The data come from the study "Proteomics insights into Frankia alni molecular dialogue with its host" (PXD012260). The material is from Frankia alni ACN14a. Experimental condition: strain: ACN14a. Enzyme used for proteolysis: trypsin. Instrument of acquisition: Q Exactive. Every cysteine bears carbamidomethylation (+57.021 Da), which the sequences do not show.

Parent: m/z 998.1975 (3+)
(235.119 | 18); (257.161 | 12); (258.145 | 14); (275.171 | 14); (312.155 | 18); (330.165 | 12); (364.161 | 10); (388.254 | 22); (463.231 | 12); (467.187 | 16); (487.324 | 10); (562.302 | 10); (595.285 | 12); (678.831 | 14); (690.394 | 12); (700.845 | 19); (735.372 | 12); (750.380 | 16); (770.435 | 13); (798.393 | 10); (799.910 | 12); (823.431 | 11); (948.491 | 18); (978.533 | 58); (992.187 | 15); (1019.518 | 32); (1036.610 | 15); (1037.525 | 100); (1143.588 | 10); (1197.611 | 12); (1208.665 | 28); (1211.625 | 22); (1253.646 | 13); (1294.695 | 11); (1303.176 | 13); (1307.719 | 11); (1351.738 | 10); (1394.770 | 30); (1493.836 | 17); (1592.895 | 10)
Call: ELSIKHDVDPHEVVSVGDHVEALVLQK
P(correct): 99%
Modified residues: none
Calculated monoisotopic mass: 2991.5665 Da
Precursor mass error: +1.4 ppm
Bond coverage: 13 of 26
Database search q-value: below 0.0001
Protein: Small ribosomal subunit protein bS1 (rpsA, Q0RPU6)
Residues: 105-131
Species: Frankia alni
Observed mass: 2991.571 Da
Order not shown by the fragments: E1-S3, I4-K5, H6-D7, V8-D9, P10-E12, G17-D18, H19-L23, Q26-K27
Peak annotations:
1037.525	b9
978.533	y18^2
1019.518	b9-H2O
1394.770	y13
1208.665	y11
1211.625	y22^2
388.254	y3
700.845	b12^2
312.155	b3-H2O
235.119	internal-PH
1493.836	y14
467.187	internal-HDVD
750.380	b13^2
1036.610	y9
992.187	prec-H2O^3
258.145	y2-NH3
275.171	y2
1303.176	b24^2
1253.646	b23^2
330.165	b3
463.231	internal-PHEV
799.910	b14^2
690.394	b6-H2O
257.161	y2-H2O
1307.719	y12
823.431	b7
364.161	internal-PHE
562.302	internal-PHEVV
487.324	y4
1592.895	y15